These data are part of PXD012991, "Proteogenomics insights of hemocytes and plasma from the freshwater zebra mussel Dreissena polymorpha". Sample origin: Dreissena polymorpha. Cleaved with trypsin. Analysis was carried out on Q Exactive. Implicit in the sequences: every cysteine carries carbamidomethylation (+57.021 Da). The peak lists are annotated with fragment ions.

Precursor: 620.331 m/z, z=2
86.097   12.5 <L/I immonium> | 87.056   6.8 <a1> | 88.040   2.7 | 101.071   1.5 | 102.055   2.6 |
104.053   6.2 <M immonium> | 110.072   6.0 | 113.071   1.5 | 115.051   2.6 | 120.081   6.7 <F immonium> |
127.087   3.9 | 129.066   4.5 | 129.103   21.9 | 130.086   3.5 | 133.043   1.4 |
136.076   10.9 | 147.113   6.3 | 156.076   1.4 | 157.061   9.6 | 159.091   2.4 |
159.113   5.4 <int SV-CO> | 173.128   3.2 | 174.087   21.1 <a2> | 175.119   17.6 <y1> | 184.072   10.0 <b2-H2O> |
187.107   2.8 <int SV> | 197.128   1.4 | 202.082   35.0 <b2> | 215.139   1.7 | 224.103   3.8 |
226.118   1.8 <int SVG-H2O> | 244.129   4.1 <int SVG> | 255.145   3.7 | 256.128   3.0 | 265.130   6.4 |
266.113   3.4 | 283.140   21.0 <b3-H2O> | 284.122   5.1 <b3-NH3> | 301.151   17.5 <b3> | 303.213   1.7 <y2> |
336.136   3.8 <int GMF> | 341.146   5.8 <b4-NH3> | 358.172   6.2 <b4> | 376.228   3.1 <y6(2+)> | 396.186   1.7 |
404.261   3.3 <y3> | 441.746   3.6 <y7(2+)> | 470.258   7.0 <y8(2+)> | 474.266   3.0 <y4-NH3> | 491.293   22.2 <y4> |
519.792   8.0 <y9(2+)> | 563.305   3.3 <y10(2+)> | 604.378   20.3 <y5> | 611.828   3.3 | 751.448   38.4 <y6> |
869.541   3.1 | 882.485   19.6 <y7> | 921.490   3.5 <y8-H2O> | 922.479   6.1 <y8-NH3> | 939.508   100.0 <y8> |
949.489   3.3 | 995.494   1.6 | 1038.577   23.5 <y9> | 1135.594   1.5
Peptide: NSVGMFISTKR, probability 0.99
Modifications: none
Calculated monoisotopic mass: 1238.6441 Da
Intensity explained: 79%
Cleavages seen: 10 of 10
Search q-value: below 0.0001
Residues whose order the peaks leave open: none